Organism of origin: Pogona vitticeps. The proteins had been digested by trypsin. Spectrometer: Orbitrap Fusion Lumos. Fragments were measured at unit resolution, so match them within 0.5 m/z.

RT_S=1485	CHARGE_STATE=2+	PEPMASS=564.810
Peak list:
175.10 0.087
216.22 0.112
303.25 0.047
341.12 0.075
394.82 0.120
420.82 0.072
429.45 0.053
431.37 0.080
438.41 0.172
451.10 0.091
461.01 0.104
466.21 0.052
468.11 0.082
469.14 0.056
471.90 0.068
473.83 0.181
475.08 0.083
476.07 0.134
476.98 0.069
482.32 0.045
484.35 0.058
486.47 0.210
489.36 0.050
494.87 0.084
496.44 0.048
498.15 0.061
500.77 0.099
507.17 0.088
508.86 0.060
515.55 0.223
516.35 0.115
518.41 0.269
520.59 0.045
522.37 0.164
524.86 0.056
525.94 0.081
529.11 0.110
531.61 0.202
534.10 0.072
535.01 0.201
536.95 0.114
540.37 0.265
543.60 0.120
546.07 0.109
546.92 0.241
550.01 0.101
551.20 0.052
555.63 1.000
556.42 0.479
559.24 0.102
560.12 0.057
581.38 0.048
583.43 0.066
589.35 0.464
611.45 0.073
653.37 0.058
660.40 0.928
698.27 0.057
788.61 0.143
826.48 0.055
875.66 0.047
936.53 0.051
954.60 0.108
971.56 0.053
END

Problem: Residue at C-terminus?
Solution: Arginine, R.

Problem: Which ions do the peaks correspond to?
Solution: 175.10 is y(1) +R; 303.25 is y(2) +Q; 431.37 is y(3) +K; 518.41 is y(4) +S; 589.35 is y(5) +A; 660.40 is y(6) +A; 788.61 is y(7) +K; 394.82 is y(7)(2+); 875.66 is y(8) +S; 438.41 is y(8)(2+); 473.83 is y(9)(2+) +A; 540.37 is b(6); 611.45 is b(7) +A; 826.48 is b(9) +SK; 954.60 is b(10) +Q; 522.37 is b(6)-18; 936.53 is b(10)-18; 583.43 is a(7); 555.63 is p-18(2+)

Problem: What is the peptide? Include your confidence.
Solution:
  (pyro)-QAASKAASKQR	almost certain, 99%

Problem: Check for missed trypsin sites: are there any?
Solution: 2 (after K5 and K9).

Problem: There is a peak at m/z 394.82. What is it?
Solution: What appears at m/z 394.82 is y(7)(2+), namely the last 7 residues (KAASKQR), charge 2+.

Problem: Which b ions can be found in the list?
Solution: b6, b7, b9 and b10.

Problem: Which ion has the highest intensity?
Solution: m/z 555.63 is identified as p-18(2+), representing the whole peptide after loss of water.